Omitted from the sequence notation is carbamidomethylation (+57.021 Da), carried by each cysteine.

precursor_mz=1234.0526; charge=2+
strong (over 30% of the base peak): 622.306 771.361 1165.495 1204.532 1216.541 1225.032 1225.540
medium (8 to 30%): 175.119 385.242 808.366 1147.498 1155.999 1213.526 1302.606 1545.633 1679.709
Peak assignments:
- 175.119: y1
- 622.306: y4
- 771.361: b6
- 808.366: y6
- 1147.498: y11-18
- 1155.999: y20^2
- 1165.495: y11
- 1225.032: precursor-18^2
- 1225.540: precursor-17^2
- 1302.606: b10
- 1679.709: y15-17
Best hit: RQEEIDYRPDGGAGDADFHYR
Assignment confidence: 90%
Mods: none | Molecular formula: C105H151N33O37 | Matched intensity: 72% | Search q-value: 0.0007 | Neutral mass: 2466.091 Da | Order not shown by the fragments: Q2-D6, Y7-D10, G11-D15, A16-D17, F18-Y20

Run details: Species of origin: Homo sapiens. The sample: material: retinal pigment epithelium, organelle-enriched fraction; clinical group: no AMD (Minnesota Grading System stage 1). For digestion, trypsin was used. The instrument was Orbitrap Fusion Lumos.